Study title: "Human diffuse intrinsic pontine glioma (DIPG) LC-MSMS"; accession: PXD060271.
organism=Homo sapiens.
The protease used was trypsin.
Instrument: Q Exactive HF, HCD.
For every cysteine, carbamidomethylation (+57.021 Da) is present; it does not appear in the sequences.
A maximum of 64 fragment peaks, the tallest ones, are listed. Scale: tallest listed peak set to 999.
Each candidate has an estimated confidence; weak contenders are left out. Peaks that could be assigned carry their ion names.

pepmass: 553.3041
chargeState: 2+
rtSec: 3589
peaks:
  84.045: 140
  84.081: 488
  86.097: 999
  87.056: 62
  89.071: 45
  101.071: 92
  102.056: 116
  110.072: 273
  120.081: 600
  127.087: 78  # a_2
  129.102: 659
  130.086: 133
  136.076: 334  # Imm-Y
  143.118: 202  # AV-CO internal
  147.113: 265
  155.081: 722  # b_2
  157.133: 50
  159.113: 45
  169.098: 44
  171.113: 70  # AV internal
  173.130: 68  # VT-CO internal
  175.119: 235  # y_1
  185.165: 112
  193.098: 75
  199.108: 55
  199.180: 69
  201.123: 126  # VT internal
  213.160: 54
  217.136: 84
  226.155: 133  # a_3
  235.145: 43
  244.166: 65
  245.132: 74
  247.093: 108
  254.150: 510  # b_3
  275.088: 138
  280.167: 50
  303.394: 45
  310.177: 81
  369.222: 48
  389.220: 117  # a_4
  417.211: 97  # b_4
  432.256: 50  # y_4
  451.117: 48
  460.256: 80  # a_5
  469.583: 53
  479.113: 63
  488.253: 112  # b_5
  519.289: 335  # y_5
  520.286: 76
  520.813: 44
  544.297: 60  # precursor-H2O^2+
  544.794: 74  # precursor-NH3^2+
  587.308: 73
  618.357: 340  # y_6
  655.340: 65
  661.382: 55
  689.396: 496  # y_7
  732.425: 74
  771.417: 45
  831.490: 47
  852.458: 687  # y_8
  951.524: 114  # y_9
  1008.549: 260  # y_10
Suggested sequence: PGVYAVSVTGR (0.99)
PTMs: none
Formula: C49H80N14O15
Calculated monoisotopic mass: 1104.5928 Da
Matched intensity: 48%
Backbone bonds with an ion: 8 of 10
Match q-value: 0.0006
Source protein: Transcription elongation factor SPT4 (SUPT4H1, P63272)
Residues: 82-92
Species: Homo sapiens
Observed mass: 1104.594 Da